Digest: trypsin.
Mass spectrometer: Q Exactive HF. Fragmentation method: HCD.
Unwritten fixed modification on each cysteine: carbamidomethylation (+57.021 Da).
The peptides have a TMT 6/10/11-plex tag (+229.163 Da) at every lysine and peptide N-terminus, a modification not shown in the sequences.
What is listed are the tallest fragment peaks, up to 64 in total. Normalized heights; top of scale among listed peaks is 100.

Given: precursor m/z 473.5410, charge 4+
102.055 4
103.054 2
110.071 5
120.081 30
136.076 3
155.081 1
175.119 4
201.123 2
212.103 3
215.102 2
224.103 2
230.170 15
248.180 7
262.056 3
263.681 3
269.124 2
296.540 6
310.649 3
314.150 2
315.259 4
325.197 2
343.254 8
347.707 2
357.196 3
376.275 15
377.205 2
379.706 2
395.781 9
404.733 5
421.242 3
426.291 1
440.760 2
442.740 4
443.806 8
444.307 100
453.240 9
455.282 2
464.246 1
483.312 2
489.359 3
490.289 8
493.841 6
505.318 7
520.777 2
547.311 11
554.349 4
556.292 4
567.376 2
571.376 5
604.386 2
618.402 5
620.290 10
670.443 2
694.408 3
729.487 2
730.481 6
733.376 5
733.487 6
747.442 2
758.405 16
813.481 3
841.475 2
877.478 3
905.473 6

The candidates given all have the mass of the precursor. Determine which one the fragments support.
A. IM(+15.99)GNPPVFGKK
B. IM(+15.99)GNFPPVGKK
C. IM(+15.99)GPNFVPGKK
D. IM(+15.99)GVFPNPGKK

Pick C, IM(+15.99)GPNFVPGKK. Tally of matched b and y ions: 7 for A, 7 for B, 11 for C and 7 for D.

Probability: 99%
Annotation:
444.307  y4 2+
120.081  immonium F
758.405  b5
230.170  intact tag
376.275  y1
547.311  b3
395.781  y3 2+
490.289  b2
343.254  b1
905.473  b6
493.841  y5 2+
296.540  y4 3+
315.259  a1
694.408  b5-CH4SO
212.103  internal-PN
877.478  a6
483.312  b3-CH4SO
269.124  internal-GPN
841.475  b6-CH4SO
567.376  y6 2+
155.081  internal-GP
426.291  b2-CH4SO